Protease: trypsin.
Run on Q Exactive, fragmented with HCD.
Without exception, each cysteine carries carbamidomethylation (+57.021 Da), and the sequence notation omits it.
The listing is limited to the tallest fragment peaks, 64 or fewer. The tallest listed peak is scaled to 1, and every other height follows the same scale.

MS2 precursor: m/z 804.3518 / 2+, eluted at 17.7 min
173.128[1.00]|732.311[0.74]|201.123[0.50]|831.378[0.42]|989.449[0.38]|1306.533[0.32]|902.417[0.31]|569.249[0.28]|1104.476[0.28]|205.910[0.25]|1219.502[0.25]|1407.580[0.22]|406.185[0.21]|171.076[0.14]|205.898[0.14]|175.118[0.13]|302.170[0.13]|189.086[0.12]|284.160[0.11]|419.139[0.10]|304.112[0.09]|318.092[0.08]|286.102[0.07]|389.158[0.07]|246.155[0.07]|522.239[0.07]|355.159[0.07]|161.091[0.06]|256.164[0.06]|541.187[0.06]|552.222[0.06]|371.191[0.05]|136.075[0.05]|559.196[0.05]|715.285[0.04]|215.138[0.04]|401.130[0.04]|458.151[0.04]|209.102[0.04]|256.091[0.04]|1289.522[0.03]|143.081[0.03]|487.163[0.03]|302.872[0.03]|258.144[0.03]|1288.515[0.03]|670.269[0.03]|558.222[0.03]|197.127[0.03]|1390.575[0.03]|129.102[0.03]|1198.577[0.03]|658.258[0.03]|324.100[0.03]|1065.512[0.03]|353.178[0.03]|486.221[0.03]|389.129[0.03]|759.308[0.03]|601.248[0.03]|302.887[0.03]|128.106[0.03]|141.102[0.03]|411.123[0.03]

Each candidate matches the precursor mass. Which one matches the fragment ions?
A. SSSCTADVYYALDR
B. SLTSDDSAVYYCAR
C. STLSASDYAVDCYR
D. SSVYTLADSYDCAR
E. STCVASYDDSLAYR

Which one? B, SLTSDDSAVYYCAR.

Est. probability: 0.99
Labelled peaks:
173.128: a(2)+
732.311: y(5)+
201.123: b(2)+
831.378: y(6)+
989.449: y(8)+
1306.533: y(11)+
902.417: y(7)+
569.249: y(4)+
1104.476: y(9)+
1219.502: y(10)+
1407.580: y(12)+
406.185: y(3)+
171.076: internal TS-H2O
175.118: y(1)+
302.170: b(3)+
189.086: internal TS
284.160: b(3)-H2O+
419.139: internal TSDD
304.112: internal TSD
318.092: internal SDD
286.102: internal TSD-H2O
389.158: y(3)-NH3+
246.155: y(2)+
161.091: internal TS-CO
552.222: y(4)-NH3+
371.191: b(4)-H2O+
136.075: imm Y
715.285: y(5)-NH3+
215.138: internal LT
1289.522: y(11)-H2O+ isotope
487.163: internal YYC
258.144: internal SAV
1288.515: y(11)-H2O+
197.127: internal LT-H2O
324.100: internal YC
486.221: b(5)-H2O+
389.129: internal DDSA
759.308: b(8)-H2O+
601.248: b(6)-H2O+